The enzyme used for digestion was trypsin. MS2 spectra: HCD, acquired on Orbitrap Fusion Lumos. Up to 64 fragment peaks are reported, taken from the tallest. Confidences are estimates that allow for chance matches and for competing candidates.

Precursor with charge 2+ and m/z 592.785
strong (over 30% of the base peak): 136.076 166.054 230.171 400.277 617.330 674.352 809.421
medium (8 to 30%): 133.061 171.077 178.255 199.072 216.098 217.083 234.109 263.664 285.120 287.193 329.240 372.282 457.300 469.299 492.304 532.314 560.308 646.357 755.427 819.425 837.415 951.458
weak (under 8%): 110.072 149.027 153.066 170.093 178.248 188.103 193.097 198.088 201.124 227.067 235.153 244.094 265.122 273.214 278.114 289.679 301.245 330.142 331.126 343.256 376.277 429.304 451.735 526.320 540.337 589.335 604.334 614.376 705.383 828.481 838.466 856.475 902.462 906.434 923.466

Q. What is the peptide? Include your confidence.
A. (+229.16)-GLC(+57.02)GGYNTN, probability 99%

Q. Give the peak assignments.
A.
y1	133.061
imm Y	136.076
y2-H2O	216.098
y2-NH3	217.083
cleaved tag	230.171
y2	234.109
int(YN)	278.114
b1	287.193
y3-H2O	330.142
y3-NH3	331.126
a2	372.282
b2	400.277
a3	532.314
b3	560.308
a4	589.335
b4	617.330
a5	646.357
b5	674.352
a6	809.421
b6	837.415
a7	923.466
b7	951.458